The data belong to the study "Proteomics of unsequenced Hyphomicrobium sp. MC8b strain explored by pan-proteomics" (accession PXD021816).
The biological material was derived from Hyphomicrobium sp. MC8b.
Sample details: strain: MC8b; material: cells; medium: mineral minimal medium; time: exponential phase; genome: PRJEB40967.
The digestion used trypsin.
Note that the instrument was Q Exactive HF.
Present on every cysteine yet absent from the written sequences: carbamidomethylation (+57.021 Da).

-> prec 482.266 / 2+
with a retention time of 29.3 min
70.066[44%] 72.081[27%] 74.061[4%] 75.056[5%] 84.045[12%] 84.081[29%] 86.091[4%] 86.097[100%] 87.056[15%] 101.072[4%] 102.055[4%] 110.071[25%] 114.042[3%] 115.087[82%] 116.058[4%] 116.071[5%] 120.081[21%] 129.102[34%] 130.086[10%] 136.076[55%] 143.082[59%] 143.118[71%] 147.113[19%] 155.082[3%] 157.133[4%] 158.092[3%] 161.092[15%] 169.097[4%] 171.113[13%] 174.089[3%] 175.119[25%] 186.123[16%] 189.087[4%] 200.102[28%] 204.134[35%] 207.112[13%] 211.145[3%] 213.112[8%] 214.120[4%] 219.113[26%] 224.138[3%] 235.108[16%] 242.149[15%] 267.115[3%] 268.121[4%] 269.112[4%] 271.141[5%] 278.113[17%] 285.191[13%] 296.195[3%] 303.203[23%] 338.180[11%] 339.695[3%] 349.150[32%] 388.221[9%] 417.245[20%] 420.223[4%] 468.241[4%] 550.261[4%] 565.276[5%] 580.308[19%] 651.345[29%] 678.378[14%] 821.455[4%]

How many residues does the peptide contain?
10 residues long.

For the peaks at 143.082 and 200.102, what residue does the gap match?
Subtraction gives 57.020, which matches the residue mass of glycine (G) (57.021).

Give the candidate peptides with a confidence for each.
AAGIAYNVGK, very high

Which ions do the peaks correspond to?
y1 (147.113); y2 (204.134); y3 (303.203); y4 (417.245); y5 (580.308); y6 (651.345); y8 (821.455); b2 (143.082); b3 (200.102); y1-H2O (129.102); y1-NH3 (130.086); y2-H2O (186.123); y3-H2O (285.191); a2 (115.087); internal GI-CO (143.118); internal GI (171.113); internal AY-CO (207.112); internal NV (214.120); internal AY (235.108); internal AGI (242.149); internal NVG (271.141); internal YN (278.113); internal AYN (349.150); immonium V (72.081); immonium K-NH3 (84.081); immonium L/I (86.097); immonium N (87.056); immonium Y (136.076)

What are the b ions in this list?
b2 and b3.